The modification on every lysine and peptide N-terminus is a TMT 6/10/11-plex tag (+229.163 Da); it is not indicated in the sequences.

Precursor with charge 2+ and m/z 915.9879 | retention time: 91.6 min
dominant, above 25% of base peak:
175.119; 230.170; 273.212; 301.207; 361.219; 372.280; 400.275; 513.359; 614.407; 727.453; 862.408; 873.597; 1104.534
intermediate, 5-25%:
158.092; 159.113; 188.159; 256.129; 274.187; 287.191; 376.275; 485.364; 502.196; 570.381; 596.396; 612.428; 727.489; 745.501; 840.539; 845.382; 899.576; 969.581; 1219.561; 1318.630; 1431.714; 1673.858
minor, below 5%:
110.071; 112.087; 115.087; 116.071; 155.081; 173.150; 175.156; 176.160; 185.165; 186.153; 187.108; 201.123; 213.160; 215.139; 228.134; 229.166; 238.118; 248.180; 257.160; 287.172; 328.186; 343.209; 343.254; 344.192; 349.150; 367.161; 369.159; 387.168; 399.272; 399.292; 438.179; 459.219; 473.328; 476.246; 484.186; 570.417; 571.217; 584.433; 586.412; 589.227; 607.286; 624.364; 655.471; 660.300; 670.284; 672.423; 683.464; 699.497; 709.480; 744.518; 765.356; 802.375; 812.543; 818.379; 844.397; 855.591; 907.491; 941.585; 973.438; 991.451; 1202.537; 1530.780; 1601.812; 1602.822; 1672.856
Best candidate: AVLVDLEPGTMDSVR [0.99]
Modifications: only the fixed ones
Elemental formula: C76[13C]4H136N19[15N]O26S
Calculated mass: 1829.9760 Da
Mass error: -8.0 ppm
Backbone bonds with an ion: 13 of 14
Matched peaks:
- 175.119: y1
- 274.187: y2
- 361.219: y3
- 476.246: y4
- 607.286: y5
- 765.356: y7
- 862.408: y8
- 991.451: y9
- 1104.534: y10
- 1219.561: y11
- 1318.630: y12
- 1431.714: y13
- 1530.780: y14
- 301.207: b1
- 400.275: b2
- 513.359: b3
- 612.428: b4
- 727.453: b5
- 840.539: b6
- 969.581: b7
- 158.092: y1-NH3
- 257.160: y2-NH3
- 343.209: y3-H2O
- 344.192: y3-NH3
- 459.219: y4-NH3
- 844.397: y8-H2O
- 845.382: y8-NH3
- 973.438: y9-H2O
- 1202.537: y11-NH3
- 273.212: a1
- 372.280: a2
- 485.364: a3
- 584.433: a4
- 812.543: a6
- 941.585: a7
- 155.081: internal-PG
- 159.113: internal-SV-CO
- 185.165: internal-VL-CO
- 187.108: internal-SV
- 213.160: internal-VL
- 238.118: internal-PGT-H2O
- 256.129: internal-PGT
- 328.186: internal-LVD
- 387.168: internal-PGTM
- 502.196: internal-PGTMD
- 589.227: internal-PGTMDS
- 112.087: immonium R-NH3
- 230.170: cleaved tag

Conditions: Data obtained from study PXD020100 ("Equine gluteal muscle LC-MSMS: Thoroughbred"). Sample: Equus caballus. Sample conditions: strain: Thoroughbred; material: gluteus medius muscle; mixed groups: 5 RER-susceptible and 5 control horses in one TMT11 multiplex. Protein cleavage by trypsin. These spectra were measured on Q Exactive HF.